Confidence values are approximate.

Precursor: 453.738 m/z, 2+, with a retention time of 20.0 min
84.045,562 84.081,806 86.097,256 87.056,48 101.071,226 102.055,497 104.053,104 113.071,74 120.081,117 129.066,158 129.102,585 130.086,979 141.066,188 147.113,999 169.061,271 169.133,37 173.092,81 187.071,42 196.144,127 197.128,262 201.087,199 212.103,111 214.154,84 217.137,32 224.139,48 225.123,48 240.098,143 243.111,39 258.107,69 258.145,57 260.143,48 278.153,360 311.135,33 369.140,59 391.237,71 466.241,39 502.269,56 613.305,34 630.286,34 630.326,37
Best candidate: QLNQFEK
P(correct): 60%
Also possible: none of these (40%)
Measured neutral mass: 905.461 Da
Annotated peaks:
immonium E-H2O 84.045
immonium K-NH3 84.081
immonium L/I 86.097
immonium N 87.056
a1 101.071
immonium E 102.055
immonium F 120.081
y1-H2O 129.102
y1-NH3 130.086
y1 147.113
a2 214.154
b2-H2O 224.139
b2-NH3 225.123
y2-H2O 258.145
b4-H2O 466.241
b5-H2O 613.305

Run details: Sample from Priestia megaterium NBRC 15308 = ATCC 14581. Sample conditions: strain: NBRC 15308 (ATCC 14581). Protease for the digest: trypsin. Tandem mass spectra were obtained on Q Exactive.